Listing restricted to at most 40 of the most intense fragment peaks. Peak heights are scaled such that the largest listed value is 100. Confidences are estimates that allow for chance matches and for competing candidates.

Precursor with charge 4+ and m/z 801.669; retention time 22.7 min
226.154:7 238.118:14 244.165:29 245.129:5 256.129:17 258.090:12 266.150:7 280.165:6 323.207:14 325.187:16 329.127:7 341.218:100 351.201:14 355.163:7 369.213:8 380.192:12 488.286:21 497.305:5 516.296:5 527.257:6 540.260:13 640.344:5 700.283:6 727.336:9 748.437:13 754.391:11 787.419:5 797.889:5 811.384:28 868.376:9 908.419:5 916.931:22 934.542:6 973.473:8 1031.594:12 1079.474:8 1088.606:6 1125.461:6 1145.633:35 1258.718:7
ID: GPTIKPC[Carbamidomethyl]PPC[Carbamidomethyl]K[Carbamidomethyl]C[Carbamidomethyl]PAPNLLGGPSVFIFPPK, probability 70%; alternatively another sequence or form, probability 30%
Ion assignments:
341.218 y3+
1145.633 y11+
244.165 y2+
811.384 b14++
916.931 b16++
488.286 y4+
256.129 b3+
325.187 internal PNL
323.207 y3-H2O+
238.118 b3-H2O+
351.201 b4-H2O+
748.437 y6+
540.260 internal PPC[Carbamidomethyl]K[Carbamidomethyl]
258.090 internal PC[Carbamidomethyl]
1031.594 y9+
380.192 internal PAPN
754.391 b7+
727.336 b12++
369.213 b4+
973.473 b17++
226.154 y2-H2O+
329.127 internal C[Carbamidomethyl]PA
266.150 internal PAP
1258.718 y12+
1088.606 y10+
934.542 y8+
908.419 b16-NH3++
245.129 internal FP
516.296 y9++
497.305 b5+

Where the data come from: Derived from Homo sapiens. The sample: strain: MCF-7; material: nuclear extract; extract: immunoprecipitate. Digest: trypsin. Spectra were recorded on Q Exactive using HCD fragmentation.